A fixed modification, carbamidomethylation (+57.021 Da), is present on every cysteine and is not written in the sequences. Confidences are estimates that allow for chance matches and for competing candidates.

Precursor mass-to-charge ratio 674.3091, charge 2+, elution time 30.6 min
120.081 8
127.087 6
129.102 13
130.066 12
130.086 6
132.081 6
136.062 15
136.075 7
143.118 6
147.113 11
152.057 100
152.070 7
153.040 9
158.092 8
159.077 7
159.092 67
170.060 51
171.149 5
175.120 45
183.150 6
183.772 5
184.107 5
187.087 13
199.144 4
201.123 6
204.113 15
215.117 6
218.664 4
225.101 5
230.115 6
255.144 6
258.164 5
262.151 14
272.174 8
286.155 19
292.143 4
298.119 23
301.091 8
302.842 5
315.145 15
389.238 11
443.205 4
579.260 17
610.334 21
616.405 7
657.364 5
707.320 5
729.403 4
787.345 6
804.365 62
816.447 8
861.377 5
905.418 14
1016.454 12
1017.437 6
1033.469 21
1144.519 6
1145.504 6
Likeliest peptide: WQQTPQGMESR
Assignment confidence: secure
Other possibilities: nothing close
PTMs: none
Error: -0.1 ppm
Matched intensity: 41%
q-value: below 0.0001
Protein: Ubiquinone biosynthesis protein UbiU (ubiU, B4F2K9)
Residues: 201-211
Organism: Proteus mirabilis
Neutral mass: 1346.604 Da
Stretches of unproven order: W1-Q2, G7-E9
Annotated peaks: y1-NH3+ (158.092) | immonium W (159.092) | y1+ (175.120) | int QT (230.115) | y2+ (262.151) | b2-NH3+ (298.119) | b2+ (315.145) | b3+ (443.205) | y5+ (579.260) | y6+ (707.320) | y7-NH3+ (787.345) | y7+ (804.365) | y8+ (905.418) | y9-NH3+ (1016.454) | y9+ (1033.469) | y10-NH3+ (1144.519)

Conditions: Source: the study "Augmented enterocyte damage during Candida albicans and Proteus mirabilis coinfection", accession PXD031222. The study covers Candida albicans and Proteus mirabilis HI4320. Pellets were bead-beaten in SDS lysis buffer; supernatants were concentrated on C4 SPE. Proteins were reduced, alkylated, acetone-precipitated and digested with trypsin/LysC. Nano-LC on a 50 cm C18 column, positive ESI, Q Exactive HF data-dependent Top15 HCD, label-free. Sample details: strain: HI4320; medium: KBM cell culture medium; treatment: none (unconditioned medium); time: 5 h. Protease: trypsin. Mass spectrometer: Q Exactive HF.